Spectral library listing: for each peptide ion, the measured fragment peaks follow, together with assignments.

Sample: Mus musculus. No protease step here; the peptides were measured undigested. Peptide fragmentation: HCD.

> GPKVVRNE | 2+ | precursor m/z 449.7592
110.072 | 10 / 127.087 | 72 (a2+) / 128.071 | 1 / 129.102 | 42 / 130.050 | 3 (y1-H2O+) / 145.061 | 9 / 148.060 | 3 (y1+) / 155.082 | 47 (b2+)
156.077 | 1 / 159.113 | 1 / 162.022 | 3 / 177.033 | 2 / 179.049 | 9 / 183.149 | 3 / 226.155 | 19 (int PK) / 228.171 | 3 (int KV)
233.059 | 2 / 239.150 | 2 / 245.077 | 2 (y2-NH3+) / 248.139 | 2 / 252.109 | 2 / 256.177 | 2 (int VR) / 262.103 | 4 (y2+) / 265.166 | 13 (b3-H2O+)
266.150 | 3 (b3-NH3+) / 283.177 | 21 (b3+) / 308.091 | 4 / 319.211 | 5 (b6++) / 325.223 | 1 (int PKV) / 328.216 | 2 / 354.250 | 6 (a4+) / 355.245 | 3 (int VVR)
357.201 | 3 / 364.208 | 9 (y6-NH3++) / 364.234 | 8 (b4-H2O+) / 372.722 | 18 (y6++) / 376.232 | 7 (b7++) / 376.724 | 3 / 382.245 | 30 (b4+) / 385.238 | 17
388.230 | 2 / 401.178 | 4 (y3-NH3+) / 418.205 | 13 (y3+) / 421.248 | 20 (y7++) / 427.248 | 3 / 432.240 | 13 / 440.754 | 5 (p-H2O++) / 441.215 | 2
441.245 | 11 (p-NH3++) / 469.288 | 2 (int VVRN) / 481.313 | 3 (b5+) / 487.299 | 4 / 500.246 | 2 (y4-NH3+) / 517.273 | 75 (y4+) / 599.315 | 2 (y5-NH3+) / 615.394 | 2
616.342 | 100 (y5+) / 626.326 | 2 / 637.414 | 2 (b6+) / 647.347 | 2 / 727.409 | 3 (y6-NH3+) / 744.436 | 49 (y6+) / 754.420 | 2 / 761.390 | 3
Conf.: firm

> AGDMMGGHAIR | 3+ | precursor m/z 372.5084
101.072 | 3 (a2+) / 104.053 | 54 (imm(M)) / 110.072 | 11 (imm(H)) / 116.071 | 4 / 120.081 | 2 / 127.051 | 7 / 129.066 | 31 (b2+) / 129.103 | 20
130.050 | 4 / 132.102 | 3 / 142.069 | 3 / 145.061 | 4 (int GD-CO) / 153.066 | 2 / 171.077 | 22 / 172.108 | 4 / 173.056 | 4 (int GD)
175.119 | 22 (y1+) / 187.090 | 13 / 187.108 | 3 / 189.069 | 2 (int MG) / 195.088 | 2 (int GH) / 210.088 | 4 / 217.155 | 3 / 219.080 | 28 (int DM-CO)
234.099 | 2 / 234.178 | 11 / 235.094 | 10 (int MM-CO) / 244.093 | 17 (b3+) / 247.075 | 15 (int DM) / 248.653 | 16 (y4++) / 251.070 | 5 / 252.109 | 6 (int GGH)
259.646 | 2 / 260.197 | 3 / 263.089 | 2 (int MM) / 267.125 | 2 / 272.150 | 3 / 276.102 | 3 / 277.164 | 7 (y5++) / 285.135 | 2
286.086 | 7 / 288.203 | 9 (y2+) / 299.135 | 4 / 302.197 | 3 / 304.096 | 16 (int GDM) / 305.675 | 31 (y6++) / 314.674 | 4 / 322.176 | 2
323.147 | 8 (int GGHA) / 359.241 | 22 (y3+) / 384.152 | 3 / 436.231 | 4 / 436.716 | 11 (y8++) / 454.187 | 3 / 472.759 | 3 / 494.229 | 4 (y9++)
496.300 | 9 (y4+) / 522.740 | 6 (y10++) / 553.321 | 15 (y5+) / 567.271 | 2 / 593.316 | 4 (y6-NH3+) / 610.343 | 100 (y6+) / 741.383 | 44 (y7+) / 872.424 | 3 (y8+)
Conf.: firm

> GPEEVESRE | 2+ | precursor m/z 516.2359
110.072 | 22 / 115.087 | 10 / 116.071 | 13 / 120.081 | 20 / 127.087 | 94 (a2+) / 129.103 | 91 / 130.050 | 15 (y1-H2O+) / 133.061 | 13
136.062 | 8 / 136.076 | 12 / 141.102 | 8 / 145.061 | 20 / 147.077 | 9 / 147.113 | 8 / 148.061 | 8 (y1+) / 155.082 | 96 (b2+)
156.077 | 14 / 157.109 | 17 / 171.077 | 10 / 179.049 | 10 / 189.087 | 26 (int ES-CO) / 199.108 | 11 (int PE-CO) / 202.083 | 10 / 203.103 | 7
213.087 | 11 / 217.082 | 16 (int ES) / 226.119 | 10 / 227.103 | 19 (int PE) / 230.114 | 8 / 241.082 | 10 (int EE-H2O) / 256.129 | 14 (a3+) / 259.093 | 12 (int EE)
266.114 | 8 (b3-H2O+) / 284.124 | 38 (b3+) / 295.686 | 8 / 308.091 | 7 / 321.156 | 9 / 323.165 | 20 / 331.678 | 100 / 356.146 | 11 (int PEE)
391.194 | 49 (y3+) / 395.157 | 10 (b4-H2O+) / 402.246 | 11 / 413.167 | 18 (b4+) / 433.242 | 10 / 465.731 | 50 / 471.293 | 9 / 478.720 | 8 (y8-H2O++)
487.726 | 20 (y8++) / 497.284 | 10 / 498.304 | 16 / 502.227 | 7 (y4-H2O+) / 506.752 | 11 / 520.237 | 69 (y4+) / 554.305 | 35 / 619.305 | 72 (y5+)
641.337 | 7 / 682.401 | 11 / 730.337 | 12 (y6-H2O+) / 748.348 | 64 (y6+) / 815.427 | 14 / 859.380 | 18 (y7-H2O+) / 863.485 | 7 / 877.391 | 50 (y7+)
Conf.: firm

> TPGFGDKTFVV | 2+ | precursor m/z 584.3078
104.108 | 17 / 109.065 | 8 / 110.072 | 39 / 118.087 | 22 (y1+) / 120.081 | 40 (imm(F)) / 123.081 | 13 / 123.117 | 7 / 129.103 | 54
132.102 | 19 / 136.076 | 37 / 137.096 | 8 / 139.076 | 7 / 153.091 | 8 / 155.082 | 16 / 159.092 | 26 / 162.022 | 8
166.087 | 7 / 169.086 | 7 / 169.134 | 7 / 171.113 | 37 (a2+) / 177.103 | 9 / 179.049 | 23 / 179.107 | 7 / 184.074 | 100
199.108 | 32 (b2+) / 203.140 | 8 / 217.155 | 24 (y2+) / 219.150 | 16 / 221.129 | 10 / 226.119 | 7 / 227.103 | 11 / 229.119 | 8
232.137 | 19 / 233.093 | 8 / 234.178 | 8 / 237.160 | 9 / 238.119 | 9 (b3-H2O+) / 247.144 | 9 / 249.124 | 11 / 256.130 | 15 (b3+)
278.114 | 25 / 308.092 | 14 / 313.213 | 7 / 349.151 | 10 / 375.204 | 14 / 437.175 | 8 / 461.246 | 31 / 462.235 | 15
467.228 | 11 (b9-H2O++) / 474.200 | 8 (int PGFGD) / 502.765 | 8 / 511.770 | 36 / 512.284 | 12 / 533.783 | 18 (y10++) / 555.327 | 8 / 566.312 | 13
648.337 | 7 / 703.342 | 7 (b7+) / 753.359 | 8 / 765.416 | 10 (y7+) / 852.427 | 10 / 933.448 | 7 (b9-H2O+) / 951.458 | 12 (b9+) / 969.507 | 14 (y9+)
Conf.: firm